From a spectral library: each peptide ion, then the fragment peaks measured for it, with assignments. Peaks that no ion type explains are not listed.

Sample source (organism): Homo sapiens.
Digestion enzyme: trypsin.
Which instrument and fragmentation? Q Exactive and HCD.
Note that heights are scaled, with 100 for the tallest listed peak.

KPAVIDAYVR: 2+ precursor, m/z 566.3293
84.081 | 100.0 = K-NH3 immonium
86.097 | 16.1 = L/I immonium
101.108 | 7.3 = a1
136.076 | 8.4 = Y immonium
141.102 | 17.2 = int(PA-CO)
158.092 | 1.7 = y1-NH3
169.097 | 30.7 = int(PA)
175.119 | 16.8 = y1
208.144 | 1.4 = b2-H2O
209.128 | 5.1 = b2-NH3
226.155 | 7.6 = b2
229.119 | 1.0 = int(ID)
257.160 | 2.7 = y2-NH3
268.166 | 13.8 = int(PAV)
274.187 | 1.1 = y2
279.182 | 8.0 = b3-H2O
297.191 | 1.4 = b3
328.186 | 1.2 = int(VID)
381.249 | 1.3 = int(PAVI)
396.260 | 1.5 = b4
496.278 | 1.5 = int(PAVID)
502.284 | 5.3 = y9 2+
508.287 | 26.0 = y4
557.323 | 2.9 = prec-H2O 2+
557.818 | 3.5 = prec-NH3 2+
623.312 | 13.0 = y5
736.398 | 17.7 = y6
835.466 | 22.3 = y7
906.504 | 22.0 = y8
1003.556 | 31.2 = y9
Match confidence: 99%